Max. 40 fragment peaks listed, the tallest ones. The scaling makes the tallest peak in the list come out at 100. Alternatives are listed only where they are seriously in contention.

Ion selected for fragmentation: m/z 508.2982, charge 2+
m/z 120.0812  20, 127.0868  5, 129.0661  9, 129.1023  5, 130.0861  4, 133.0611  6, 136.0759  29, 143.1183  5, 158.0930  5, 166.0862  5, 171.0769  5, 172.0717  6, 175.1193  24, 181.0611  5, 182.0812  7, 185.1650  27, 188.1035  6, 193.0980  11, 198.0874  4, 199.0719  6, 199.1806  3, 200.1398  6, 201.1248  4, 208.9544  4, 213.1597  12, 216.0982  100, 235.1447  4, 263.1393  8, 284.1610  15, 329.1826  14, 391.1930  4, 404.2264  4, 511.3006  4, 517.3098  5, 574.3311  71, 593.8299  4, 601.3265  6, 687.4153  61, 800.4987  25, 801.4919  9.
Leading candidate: TNILGLQTR
Estimated confidence: high, 99%
Theoretical neutral mass: 1014.5822 Da | Intensity explained: 58% | Bond coverage: 6 of 8 | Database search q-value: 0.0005 | Precursor neutral mass: 1014.582 Da
Ions assigned: 158.09 is y1-NH3, 175.12 is y1, 188.10 is a2, 198.09 is b2-H2O, 199.07 is b2-NH3, 216.10 is b2, 329.18 is b3, 404.23 is y3, 517.31 is y4, 574.33 is y5, 687.42 is y6, 800.50 is y7

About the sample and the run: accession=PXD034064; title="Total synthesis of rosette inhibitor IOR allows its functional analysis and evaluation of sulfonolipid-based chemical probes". Proteins were cut into peptides with trypsin.